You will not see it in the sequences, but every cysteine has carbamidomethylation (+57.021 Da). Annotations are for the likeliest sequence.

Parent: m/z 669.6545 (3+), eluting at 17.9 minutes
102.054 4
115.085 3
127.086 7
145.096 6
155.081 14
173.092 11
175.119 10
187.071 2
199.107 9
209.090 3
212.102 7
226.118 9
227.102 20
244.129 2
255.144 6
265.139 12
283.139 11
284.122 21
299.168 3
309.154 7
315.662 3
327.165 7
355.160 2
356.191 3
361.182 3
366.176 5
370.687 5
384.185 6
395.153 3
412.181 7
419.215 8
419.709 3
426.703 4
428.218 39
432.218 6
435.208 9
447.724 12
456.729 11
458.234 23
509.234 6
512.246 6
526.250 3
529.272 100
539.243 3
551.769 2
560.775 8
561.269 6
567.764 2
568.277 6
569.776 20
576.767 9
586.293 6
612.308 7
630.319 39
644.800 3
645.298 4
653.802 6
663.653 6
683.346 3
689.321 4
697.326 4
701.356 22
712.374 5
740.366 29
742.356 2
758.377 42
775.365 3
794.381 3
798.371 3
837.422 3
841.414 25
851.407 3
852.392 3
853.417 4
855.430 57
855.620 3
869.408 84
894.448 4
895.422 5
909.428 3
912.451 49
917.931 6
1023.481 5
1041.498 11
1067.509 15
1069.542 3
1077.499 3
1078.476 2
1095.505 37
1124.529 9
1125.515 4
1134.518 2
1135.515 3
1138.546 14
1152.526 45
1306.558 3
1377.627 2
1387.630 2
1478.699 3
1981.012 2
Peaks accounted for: 175.119 (y1) | 361.182 (y3) | 432.218 (y4) | 529.272 (y5) | 265.139 (y5++) | 630.319 (y6) | 315.662 (y6++) | 701.356 (y7) | 758.377 (y8) | 855.430 (y9) | 428.218 (y9++) | 912.451 (y10) | 456.729 (y10++) | 1041.498 (y11) | 1138.546 (y12) | 569.776 (y12++) | 775.365 (y16++) | 853.417 (y17++) | 917.931 (y18++) | 173.092 (b2) | 458.234 (b4) | 612.308 (b6) | 740.366 (b7) | 370.687 (b7++) | 869.408 (b8) | 435.208 (b8++) | 1095.505 (b10) | 1152.526 (b11) | 576.767 (b11++) | 653.802 (b13++) | 1377.627 (b14) | 689.321 (b14++) | 512.246 (y5-NH3) | 683.346 (y7-H2O) | 837.422 (y9-H2O) | 419.215 (y9-H2O++) | 419.709 (y9-NH3++) | 894.448 (y10-H2O) | 895.422 (y10-NH3) | 447.724 (y10-H2O++) | 1023.481 (y11-H2O) | 560.775 (y12-H2O++) | 561.269 (y12-NH3++) | 909.428 (y18-NH3++) | 155.081 (b2-H2O) | 284.122 (b3-H2O) | 851.407 (b8-H2O) | 1077.499 (b10-H2O) | 1078.476 (b10-NH3) | 1134.518 (b11-H2O) | 567.764 (b11-H2O++) | 644.800 (b13-H2O++) | 145.096 (a2) | 712.374 (a7) | 841.414 (a8) | 1067.509 (a10) | 1124.529 (a11) | 663.653 (precursor-H2O+++) | 187.071 (internal-EG) | 199.107 (internal-TP) | 209.090 (internal-EP-H2O) | 212.102 (internal-GPG) | 226.118 (internal-PGA) | 227.102 (internal-EP) | 283.139 (internal-PGQ) | 327.165 (internal-PGAT) | 355.160 (internal-QEP) | 412.181 (internal-PGQE) | 509.234 (internal-PGQEP) | 102.054 (imm. E) | 645.298 (b13-H2O++ isotope) | 1135.515 (b11-H2O isotope)
Assignment: ATERPGQEPEGPGATPAGER [0.99]
Theoretical neutral mass: 2005.9453 Da | Explained intensity: 91% | Bonds covered: 16 of 19 | Precursor neutral mass: 2005.942 Da

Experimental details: The sample: run type: standard. How were the ions fragmented? By HCD. Material: synthetic peptides.